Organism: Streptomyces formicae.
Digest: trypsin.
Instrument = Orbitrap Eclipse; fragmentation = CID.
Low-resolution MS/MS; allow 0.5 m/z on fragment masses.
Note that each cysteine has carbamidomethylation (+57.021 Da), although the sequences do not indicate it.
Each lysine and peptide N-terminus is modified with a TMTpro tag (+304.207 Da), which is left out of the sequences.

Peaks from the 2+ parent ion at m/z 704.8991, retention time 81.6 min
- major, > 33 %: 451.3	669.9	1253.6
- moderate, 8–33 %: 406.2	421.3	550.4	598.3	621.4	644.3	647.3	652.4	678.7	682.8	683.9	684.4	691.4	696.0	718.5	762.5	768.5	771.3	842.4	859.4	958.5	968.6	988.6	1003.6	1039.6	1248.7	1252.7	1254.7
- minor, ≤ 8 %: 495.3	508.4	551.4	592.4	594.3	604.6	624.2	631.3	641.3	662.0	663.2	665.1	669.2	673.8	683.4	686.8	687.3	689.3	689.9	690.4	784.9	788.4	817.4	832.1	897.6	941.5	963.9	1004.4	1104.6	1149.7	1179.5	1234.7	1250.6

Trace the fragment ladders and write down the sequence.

The precursor appears at m/z 704.8991 with charge 2+; its neutral mass is 1407.784 Da.

Starting from water plus a proton (19.018), the y series reads from the C-terminus:
y? 421.3: +402.3 = a stretch that the mass alone does not identify
y? 550.4: +129.1 = E
y? 647.3: +96.9 = P
y? 718.5: +71.2 = A
y? 817.4: +98.9 = V
y? 1003.6: +186.2 = W
Whole peptide (MH+) minus the last y ion: 405.2 = T with the terminal +304.21

The b ions, taken from the N-terminus, build up from a proton (1.007):
b1 406.2: +405.2 = T with the terminal +304.21
b2 592.4: +186.2 = W
b3 691.4: +99.0 = V
b4 762.5: +71.1 = A
b5 859.4: +96.9 = P
b6 988.6: +129.2 = E
b8 1234.7: +246.1 = a gap, perhaps D + M, or F + V, or M(+15.99) + V
From the end of the b ladder to the whole peptide (MH+, less water): 156.1 = R

Result: TWVAPE[246.1 Da]R, incomplete where a mass is shown.

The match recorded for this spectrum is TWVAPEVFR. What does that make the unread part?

246.1 Da is VF, whose residues add up to 246.137.
The peptide's calculated mass is 1407.784 Da.

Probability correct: 99%
Interpreted peaks: y4 = 550.4, prec-H2O++ = 696.0, b5 = 859.4, b4 = 762.5, y8 = 1003.6, b1 = 406.2, b3 = 691.4, b6 = 988.6, y3 = 421.3, y5 = 647.3, y6 = 718.5, y7 = 817.4, b8 = 1234.7, b2 = 592.4, y4 isotope = 551.4